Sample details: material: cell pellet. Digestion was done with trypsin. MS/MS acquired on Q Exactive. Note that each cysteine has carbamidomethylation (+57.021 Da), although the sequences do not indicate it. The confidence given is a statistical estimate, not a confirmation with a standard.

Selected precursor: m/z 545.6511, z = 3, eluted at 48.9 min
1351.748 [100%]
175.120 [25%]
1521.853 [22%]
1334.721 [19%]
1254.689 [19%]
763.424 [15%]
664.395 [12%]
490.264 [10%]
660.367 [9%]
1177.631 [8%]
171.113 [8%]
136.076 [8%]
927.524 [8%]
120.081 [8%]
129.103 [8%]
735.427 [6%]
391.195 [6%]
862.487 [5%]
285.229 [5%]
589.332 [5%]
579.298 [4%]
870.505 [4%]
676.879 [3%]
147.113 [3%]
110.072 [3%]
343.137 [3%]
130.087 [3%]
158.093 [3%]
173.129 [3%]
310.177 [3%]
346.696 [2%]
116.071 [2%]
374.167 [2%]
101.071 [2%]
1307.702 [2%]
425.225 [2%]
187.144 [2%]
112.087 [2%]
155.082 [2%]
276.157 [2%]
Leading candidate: LGLPGNRGPIAVVTDR
Certainty: 99%
Modifications: none; Monoisotopic mass: 1633.9264 Da; Intensity explained: 75%; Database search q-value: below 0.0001; Measured neutral mass: 1633.931 Da; Order not shown by the fragments: G5-R7, T14-D15
Fragment ions: 112.087 (imm(R-NH3)), 155.082 (int PG), 158.093 (y(1)-NH3), 171.113 (b(2)), 175.120 (y(1)), 374.167 (y(3)-NH3), 391.195 (y(3)), 425.225 (int PGNR), 490.264 (y(4)), 579.298 (int PGNRGP), 589.332 (y(5)), 660.367 (y(6)), 664.395 (b(14)-H2O^2+), 862.487 (b(9)), 870.505 (y(8)), 927.524 (y(9)), 1254.689 (y(12)), 1334.721 (y(13)-NH3), 1351.748 (y(13)), 1521.853 (y(15))